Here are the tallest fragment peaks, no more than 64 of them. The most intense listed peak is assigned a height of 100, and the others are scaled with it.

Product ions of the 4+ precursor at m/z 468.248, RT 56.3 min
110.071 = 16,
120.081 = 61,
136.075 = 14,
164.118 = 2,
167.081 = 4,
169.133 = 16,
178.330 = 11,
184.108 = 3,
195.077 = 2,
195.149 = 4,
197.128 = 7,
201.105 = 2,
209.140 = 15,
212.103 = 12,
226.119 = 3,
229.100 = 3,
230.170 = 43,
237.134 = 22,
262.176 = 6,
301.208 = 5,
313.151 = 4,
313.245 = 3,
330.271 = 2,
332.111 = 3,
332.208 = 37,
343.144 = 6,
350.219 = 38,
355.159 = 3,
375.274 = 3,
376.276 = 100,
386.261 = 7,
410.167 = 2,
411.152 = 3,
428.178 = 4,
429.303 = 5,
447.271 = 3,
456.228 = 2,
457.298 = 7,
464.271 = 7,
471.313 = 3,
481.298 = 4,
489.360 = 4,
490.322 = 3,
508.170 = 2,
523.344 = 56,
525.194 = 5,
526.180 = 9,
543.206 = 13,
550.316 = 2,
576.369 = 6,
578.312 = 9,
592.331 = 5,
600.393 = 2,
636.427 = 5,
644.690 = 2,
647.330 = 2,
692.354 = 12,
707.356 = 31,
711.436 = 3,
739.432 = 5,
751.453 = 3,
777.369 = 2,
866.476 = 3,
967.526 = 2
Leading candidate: HVIPMNPNTDDLFK[TMT6plex] (confident)
Modified residues: a TMT 6/10/11-plex tag on K14 | Elemental formula: C81[13C]4H133N20[15N]O24S | Monoisotopic mass: 1868.9658 Da | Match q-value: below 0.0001 | Protein: Plastin-3 (PLS3, P13797) | Residues: 145-158 | Measured neutral mass: 1868.963 Da
Peaks accounted for:
110.071 = 16 [Imm-H],
120.081 = 61 [Imm-F],
136.075 = 14 [?],
164.118 = 2 [?],
167.081 = 4 [?],
169.133 = 16 [?],
178.330 = 11 [?],
184.108 = 3 [internal NP-CO],
195.077 = 2 [?],
195.149 = 4 [?],
197.128 = 7 [?],
201.105 = 2 [internal PM-CO],
209.140 = 15 [a2],
212.103 = 12 [internal NP],
226.119 = 3 [?],
229.100 = 3 [internal PM],
230.170 = 43 [tag ion],
237.134 = 22 [b2],
262.176 = 6 [y2^2+],
301.208 = 5 [?],
313.151 = 4 [internal PNT],
313.245 = 3 [?],
330.271 = 2 [?],
332.111 = 3 [internal TDD],
332.208 = 37 [b3-H2O],
343.144 = 6 [internal PMN],
350.219 = 38 [b3],
355.159 = 3 [?],
375.274 = 3 [?],
376.276 = 100 [y1],
386.261 = 7 [?],
410.167 = 2 [?],
411.152 = 3 [?],
428.178 = 4 [internal PNTD],
429.303 = 5 [?],
447.271 = 3 [b4],
456.228 = 2 [internal IPMN],
457.298 = 7 [?],
464.271 = 7 [?],
471.313 = 3 [?],
481.298 = 4 [?],
489.360 = 4 [?],
490.322 = 3 [?],
508.170 = 2 [?],
523.344 = 56 [y2],
525.194 = 5 [?],
526.180 = 9 [?],
543.206 = 13 [internal PNTDD],
550.316 = 2 [a5],
576.369 = 6 [?],
578.312 = 9 [b5],
592.331 = 5 [?],
600.393 = 2 [?],
636.427 = 5 [y3],
644.690 = 2 [?],
647.330 = 2 [?],
692.354 = 12 [b6],
707.356 = 31 [?],
711.436 = 3 [?],
739.432 = 5 [?],
751.453 = 3 [y4],
777.369 = 2 [?],
866.476 = 3 [y5],
967.526 = 2 [y6]

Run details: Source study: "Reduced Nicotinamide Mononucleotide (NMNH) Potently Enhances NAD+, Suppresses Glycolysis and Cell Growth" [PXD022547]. Organism: Homo sapiens. Experimental condition: material: cultured cells. The proteins were cleaved with trypsin. MS2 spectra: HCD, acquired on Orbitrap Fusion Lumos.